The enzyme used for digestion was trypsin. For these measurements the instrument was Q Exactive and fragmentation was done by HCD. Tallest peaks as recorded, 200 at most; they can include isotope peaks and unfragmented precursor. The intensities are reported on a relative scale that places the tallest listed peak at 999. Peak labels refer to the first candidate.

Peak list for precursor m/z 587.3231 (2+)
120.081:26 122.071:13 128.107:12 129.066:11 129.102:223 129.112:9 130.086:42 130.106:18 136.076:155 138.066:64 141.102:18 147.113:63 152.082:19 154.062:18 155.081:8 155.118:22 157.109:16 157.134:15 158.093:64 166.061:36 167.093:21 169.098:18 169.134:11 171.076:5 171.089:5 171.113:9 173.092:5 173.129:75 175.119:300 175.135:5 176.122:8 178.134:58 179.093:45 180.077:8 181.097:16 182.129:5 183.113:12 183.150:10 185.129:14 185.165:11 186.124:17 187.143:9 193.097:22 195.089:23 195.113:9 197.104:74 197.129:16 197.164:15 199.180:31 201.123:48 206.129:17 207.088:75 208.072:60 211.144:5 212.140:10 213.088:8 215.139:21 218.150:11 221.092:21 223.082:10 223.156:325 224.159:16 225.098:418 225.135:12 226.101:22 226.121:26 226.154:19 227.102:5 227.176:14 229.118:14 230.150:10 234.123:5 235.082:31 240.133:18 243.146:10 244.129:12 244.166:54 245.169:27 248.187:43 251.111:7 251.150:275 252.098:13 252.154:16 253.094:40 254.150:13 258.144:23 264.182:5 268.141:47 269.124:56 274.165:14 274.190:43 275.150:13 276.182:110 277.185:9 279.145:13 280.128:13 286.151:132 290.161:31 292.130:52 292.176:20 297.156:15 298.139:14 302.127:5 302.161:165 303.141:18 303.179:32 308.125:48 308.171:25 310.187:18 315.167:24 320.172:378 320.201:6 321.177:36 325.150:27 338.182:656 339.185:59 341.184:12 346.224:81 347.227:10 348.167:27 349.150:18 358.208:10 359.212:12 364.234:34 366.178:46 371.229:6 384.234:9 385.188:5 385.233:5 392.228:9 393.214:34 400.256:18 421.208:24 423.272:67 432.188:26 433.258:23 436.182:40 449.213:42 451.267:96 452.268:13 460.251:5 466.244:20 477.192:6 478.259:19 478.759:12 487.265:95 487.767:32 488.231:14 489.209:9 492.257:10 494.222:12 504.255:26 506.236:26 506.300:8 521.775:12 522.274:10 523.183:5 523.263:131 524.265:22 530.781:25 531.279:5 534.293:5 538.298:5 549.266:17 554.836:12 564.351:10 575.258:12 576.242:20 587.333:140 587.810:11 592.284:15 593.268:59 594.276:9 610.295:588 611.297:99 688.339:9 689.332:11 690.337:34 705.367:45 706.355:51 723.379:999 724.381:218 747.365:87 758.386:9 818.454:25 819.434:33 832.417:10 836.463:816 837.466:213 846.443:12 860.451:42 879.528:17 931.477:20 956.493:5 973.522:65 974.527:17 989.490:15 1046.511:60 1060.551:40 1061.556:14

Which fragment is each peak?
| m/z | ion |
|---|---|
| 175.119 | y1 +R |
| 303.179 | y2 +Q |
| 466.244 | y3 +Y |
| 523.263 | y4 +G |
| 610.295 | y5 +S |
| 723.379 | y6 +I |
| 836.463 | y7 +L |
| 973.522 | y8 +H |
| 487.265 | y8++ |
| 1060.551 | y9 +S |
| 530.781 | y9++ |
| 201.123 | b2 +IS |
| 338.182 | b3 +H |
| 451.267 | b4 +L |
| 564.351 | b5 +I |
| 157.109 | y1-H2O |
| 158.093 | y1-NH3 |
| 286.151 | y2-NH3 |
| 449.213 | y3-NH3 |
| 506.236 | y4-NH3 |
| 592.284 | y5-H2O |
| 593.268 | y5-NH3 |
| 705.367 | y6-H2O |
| 706.355 | y6-NH3 |
| 818.454 | y7-H2O |
| 819.434 | y7-NH3 |
| 956.493 | y8-NH3 |
| 478.259 | y8-H2O++ |
| 521.775 | y9-H2O++ |
| 183.113 | b2-H2O |
| 320.172 | b3-H2O |
| 433.258 | b4-H2O |
| 173.129 | a2 |
| 310.187 | a3 |
| 423.272 | a4 |
| 193.097 | internal GY-CO |
| 197.104 | internal SH-CO |
| 199.180 | internal LI-CO |
| 207.088 | internal SH-H2O |
| 221.092 | internal GY |
| 223.156 | internal HL-CO |
| 225.098 | internal SH |
| 227.176 | internal LI |
| 240.133 | internal ISG-H2O |
| 251.150 | internal HL |
| 258.144 | internal ISG |
| 292.130 | internal YQ |
| 308.125 | internal SGY |
| 349.150 | internal GYQ |
| 364.234 | internal HLI |
| 371.229 | internal LISG |
| 421.208 | internal ISGY |
| 436.182 | internal SGYQ |
| 129.112 | imm R |
| 136.076 | imm Y |
| 176.122 | y1 isotope |
| 224.159 | internal HL-CO isotope |
| 226.101 | internal SH isotope |
| 227.102 | internal SH 2nd isotope |
| 252.154 | internal HL isotope |
| 321.177 | b3-H2O isotope |
| 339.185 | b3 isotope |
| 452.268 | b4 isotope |
| 478.759 | y8-H2O++ isotope |
| 487.767 | y8++ isotope |
| 522.274 | y9-H2O++ isotope |
| 524.265 | y4 isotope |
| 531.279 | y9++ isotope |
| 594.276 | y5-NH3 isotope |
| 611.297 | y5 isotope |
| 724.381 | y6 isotope |
| 837.466 | y7 isotope |
| 974.527 | y8 isotope |
| 1061.556 | y9 isotope |

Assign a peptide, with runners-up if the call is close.
ISHLISGYQR
Assignment confidence: 99%
Not ruled out: none

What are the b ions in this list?
b2, b3, b4 and b5.

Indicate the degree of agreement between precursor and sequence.
Error +1.2 ppm vs. calculated m/z 587.3224.

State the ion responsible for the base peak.
The peak at m/z 723.379 is the ion y6, which here means the last 6 residues (ISGYQR), charge 1+.

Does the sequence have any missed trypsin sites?
No.